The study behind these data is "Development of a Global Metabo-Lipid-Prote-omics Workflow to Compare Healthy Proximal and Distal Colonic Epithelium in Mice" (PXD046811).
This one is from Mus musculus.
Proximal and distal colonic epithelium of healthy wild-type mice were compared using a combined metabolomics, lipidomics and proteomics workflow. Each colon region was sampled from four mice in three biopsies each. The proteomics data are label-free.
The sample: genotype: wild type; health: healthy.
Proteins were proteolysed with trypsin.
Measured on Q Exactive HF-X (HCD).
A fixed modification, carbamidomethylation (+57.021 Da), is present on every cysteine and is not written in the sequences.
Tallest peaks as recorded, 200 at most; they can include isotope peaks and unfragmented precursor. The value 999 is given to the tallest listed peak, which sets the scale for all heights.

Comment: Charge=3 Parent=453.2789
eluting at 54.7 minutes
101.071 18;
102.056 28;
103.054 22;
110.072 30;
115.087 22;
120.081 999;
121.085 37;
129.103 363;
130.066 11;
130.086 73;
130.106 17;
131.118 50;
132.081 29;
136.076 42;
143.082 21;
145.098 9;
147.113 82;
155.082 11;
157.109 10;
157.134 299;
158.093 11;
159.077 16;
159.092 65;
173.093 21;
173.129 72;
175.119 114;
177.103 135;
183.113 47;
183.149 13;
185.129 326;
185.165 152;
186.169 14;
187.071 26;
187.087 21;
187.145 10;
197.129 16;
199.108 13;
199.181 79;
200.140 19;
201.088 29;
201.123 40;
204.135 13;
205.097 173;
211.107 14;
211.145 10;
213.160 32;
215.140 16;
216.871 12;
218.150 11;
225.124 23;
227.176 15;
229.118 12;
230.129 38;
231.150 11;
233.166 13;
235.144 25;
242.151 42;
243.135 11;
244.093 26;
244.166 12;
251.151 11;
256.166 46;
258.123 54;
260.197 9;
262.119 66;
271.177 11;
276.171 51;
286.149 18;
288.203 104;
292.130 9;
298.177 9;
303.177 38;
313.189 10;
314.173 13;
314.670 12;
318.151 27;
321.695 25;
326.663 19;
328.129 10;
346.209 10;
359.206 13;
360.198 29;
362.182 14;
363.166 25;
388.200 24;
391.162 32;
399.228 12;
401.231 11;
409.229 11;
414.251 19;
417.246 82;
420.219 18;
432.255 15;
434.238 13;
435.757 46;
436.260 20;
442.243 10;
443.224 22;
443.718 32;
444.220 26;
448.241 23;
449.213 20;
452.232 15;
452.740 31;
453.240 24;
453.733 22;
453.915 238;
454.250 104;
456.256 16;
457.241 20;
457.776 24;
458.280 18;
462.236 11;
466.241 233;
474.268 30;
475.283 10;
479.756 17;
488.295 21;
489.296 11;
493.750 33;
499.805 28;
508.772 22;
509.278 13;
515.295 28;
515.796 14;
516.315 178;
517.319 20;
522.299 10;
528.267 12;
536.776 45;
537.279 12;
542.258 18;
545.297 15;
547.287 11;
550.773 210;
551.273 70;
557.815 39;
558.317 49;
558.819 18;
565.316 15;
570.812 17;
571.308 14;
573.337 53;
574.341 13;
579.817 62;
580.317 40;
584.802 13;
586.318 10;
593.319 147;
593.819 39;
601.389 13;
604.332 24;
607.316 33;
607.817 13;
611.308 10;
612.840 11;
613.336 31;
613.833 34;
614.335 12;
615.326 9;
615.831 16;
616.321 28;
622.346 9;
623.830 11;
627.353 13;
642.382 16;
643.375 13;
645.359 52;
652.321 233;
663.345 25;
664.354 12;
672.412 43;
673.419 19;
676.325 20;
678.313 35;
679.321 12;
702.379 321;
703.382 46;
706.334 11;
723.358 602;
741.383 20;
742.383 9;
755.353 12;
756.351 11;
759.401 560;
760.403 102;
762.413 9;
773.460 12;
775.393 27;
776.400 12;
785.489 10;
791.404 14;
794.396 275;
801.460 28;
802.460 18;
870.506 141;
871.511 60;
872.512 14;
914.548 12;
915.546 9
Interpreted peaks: 101.071 = imm. Q, 120.081 = imm. F, 121.085 = imm. F 13C, 129.103 = y1-H2O, 130.086 = y1-NH3, 130.106 = y1-H2O 13C, 147.113 = y1, 185.165 = a2, 186.169 = a2 13C, 200.140 = y2-H2O, 201.123 = y2-NH3, 213.160 = b2, 218.150 = y2, 298.177 = internal PTV, 346.209 = y3, 435.757 = y8 2+, 436.260 = y8 2+ 13C, 456.256 = y4-H2O, 457.241 = y4-NH3, 474.268 = y4, 499.805 = y9 2+, 573.337 = y5, 574.341 = y5 13C, 672.412 = y6, 673.419 = y6 13C, 773.460 = y7, 785.489 = b7, 870.506 = y8, 871.511 = y8 13C, 872.512 = y8 13C2
Hits:
  VIFKPTVVQQAK	near certain
Modifications: none
Molecular formula: C64H108N16O16
Calculated monoisotopic mass: 1356.8129 Da
Precursor mass error: +1.4 ppm
Intensity explained: 24%
Backbone bonds with an ion: 10 of 11
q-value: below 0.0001
Observed mass: 1356.815 Da
Likely interfering peptide: LAAWYQR, charge 2, m/z 454.24; its peaks: 175.119 = y1, 185.129 = b2, 256.166 = b3, 303.177 = y2, 442.243 = b4, 466.241 = y3, 652.321 = y4, 723.358 = y5, 794.396 = y6